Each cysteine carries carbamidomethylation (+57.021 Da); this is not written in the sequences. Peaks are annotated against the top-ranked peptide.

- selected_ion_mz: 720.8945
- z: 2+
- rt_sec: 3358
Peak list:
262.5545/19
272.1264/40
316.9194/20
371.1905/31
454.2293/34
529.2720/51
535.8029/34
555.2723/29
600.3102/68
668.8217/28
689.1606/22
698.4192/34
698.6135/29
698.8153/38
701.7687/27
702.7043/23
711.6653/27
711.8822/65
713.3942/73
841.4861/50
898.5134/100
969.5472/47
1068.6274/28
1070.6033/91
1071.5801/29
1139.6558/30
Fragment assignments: 529.2720 (y5) | 713.3942 (y7) | 898.5134 (y9) | 969.5472 (y10) | 1070.6033 (y11) | 535.8029 (y11 2+) | 272.1264 (b3) | 371.1905 (b4) | 600.3102 (b7) | 841.4861 (b9) | 1068.6274 (b11) | 1139.6558 (b12) | 454.2293 (b5-H2O) | 711.8822 (p-H2O 2+)
Likeliest peptide: [Acetyl]-SAAVTAGKLARAPAD
Confidence: very high
PTMs: acetylation on the N-terminus; Chemical formula: C61H105N19O21; Mass error: +0.8 ppm; Bonds covered: 10 of 14; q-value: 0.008; Neutral mass: 1439.774 Da; Residues the ladder does not order: S1-A3, P13-D15

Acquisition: The study's record names Homo sapiens and Severe acute respiratory syndrome coronavirus 2. Sample details: strain: HEK293T (HLA-A*02:01 EpiScan); material: cells; genotype: expressing SARS-CoV-2 peptide library; treatment: sorted on surface MHC-I; extract: MHC-I immunoprecipitation (W6/32), acid eluted peptides. The peptides were analyzed without enzymatic digestion. Fragmentation: CID; instrument: Orbitrap Fusion Lumos.